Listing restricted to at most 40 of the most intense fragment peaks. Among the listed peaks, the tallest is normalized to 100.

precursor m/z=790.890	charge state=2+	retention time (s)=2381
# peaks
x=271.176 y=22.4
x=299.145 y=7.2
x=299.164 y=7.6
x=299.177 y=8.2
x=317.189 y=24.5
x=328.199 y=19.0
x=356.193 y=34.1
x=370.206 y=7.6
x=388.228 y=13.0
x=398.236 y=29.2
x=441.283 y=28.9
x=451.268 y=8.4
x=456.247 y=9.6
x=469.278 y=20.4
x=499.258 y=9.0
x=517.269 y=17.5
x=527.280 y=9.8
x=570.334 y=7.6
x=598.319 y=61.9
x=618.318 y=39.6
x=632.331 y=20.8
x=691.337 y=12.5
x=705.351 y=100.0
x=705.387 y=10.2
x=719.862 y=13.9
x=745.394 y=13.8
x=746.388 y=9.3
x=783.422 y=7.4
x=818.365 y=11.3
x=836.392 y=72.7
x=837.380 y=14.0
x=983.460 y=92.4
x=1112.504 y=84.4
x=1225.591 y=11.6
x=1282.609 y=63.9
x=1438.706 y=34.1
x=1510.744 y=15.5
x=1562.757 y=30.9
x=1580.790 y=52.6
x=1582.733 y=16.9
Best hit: AAGVGLEFMSTEAAAR 0.99
Modifications: none
Elemental formula: C67H109N19O23S
Monoisotopic mass: 1579.7664 Da
Protein: Mth938-like membrane protein (CCNA_02068, A0A0H3C8W3)
Protein positions: 83-98
Organism: Caulobacter vibrioides
Measured neutral mass: 1579.765 Da
Identified fragments: 271.176 = a4, 299.177 = b4, 317.189 = y3, 328.199 = a5, 356.193 = b5, 388.228 = y4, 441.283 = a6, 451.268 = b6-H2O, 469.278 = b6, 499.258 = y5-H2O, 517.269 = y5, 598.319 = b7, 618.318 = y6, 691.337 = y13++, 705.351 = y7, 719.862 = y14++, 745.394 = b8, 836.392 = y8, 983.460 = y9, 1112.504 = y10, 1225.591 = y11, 1282.609 = y12, 1438.706 = y14

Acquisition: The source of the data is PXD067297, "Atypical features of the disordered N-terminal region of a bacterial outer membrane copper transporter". Sampled organism(s): Caulobacter vibrioides NA1000. The enzyme used for digestion was trypsin. The experiment used timsTOF Pro as its mass spectrometer.